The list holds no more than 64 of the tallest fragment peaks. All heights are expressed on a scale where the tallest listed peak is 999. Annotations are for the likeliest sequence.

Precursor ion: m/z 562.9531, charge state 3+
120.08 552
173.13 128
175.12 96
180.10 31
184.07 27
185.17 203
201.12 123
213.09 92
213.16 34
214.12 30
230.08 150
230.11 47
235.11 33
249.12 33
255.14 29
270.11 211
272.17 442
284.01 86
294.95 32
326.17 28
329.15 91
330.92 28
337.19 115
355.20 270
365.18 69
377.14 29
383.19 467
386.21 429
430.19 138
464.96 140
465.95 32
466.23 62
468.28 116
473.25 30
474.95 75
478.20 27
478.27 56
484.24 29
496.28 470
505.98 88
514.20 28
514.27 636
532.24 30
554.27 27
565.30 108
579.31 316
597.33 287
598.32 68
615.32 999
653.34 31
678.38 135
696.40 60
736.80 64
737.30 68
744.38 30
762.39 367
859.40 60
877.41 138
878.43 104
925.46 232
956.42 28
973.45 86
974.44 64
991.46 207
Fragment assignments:
- immonium F, 120.08
- int. TV-CO, 173.13
- y1, 175.12
- int. TV, 201.12
- b2, 213.09
- int. VN, 214.12
- int. ND, 230.08
- int. TQ, 230.11
- y4-NH3^2+, 249.12
- y2-NH3, 255.14
- b3, 270.11
- y2, 272.17
- int. VND, 329.15
- a4, 355.20
- b4-H2O, 365.18
- int. NDF, 377.14
- b4, 383.19
- y3, 386.21
- int. TVND, 430.19
- a5, 468.28
- b5-H2O, 478.27
- b5, 496.28
- y4, 514.27
- b6-H2O, 579.31
- b6, 597.33
- y5, 615.32
- b7-H2O, 678.38
- b7, 696.40
- y6-H2O, 744.38
- y6, 762.39
- y7-H2O, 859.40
- y7, 877.41
- b9, 925.46
- y8-H2O, 973.45
- y8-NH3, 974.44
- y8, 991.46
Proposed peptide: PDGIITVNDFTQNPR
Confidence: 50%
Other contenders: PDGLITVNDFTQNPR (50%)
The I/L forms fit the peaks equally well.

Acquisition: The sample material stems from Homo sapiens. These are HCD spectra.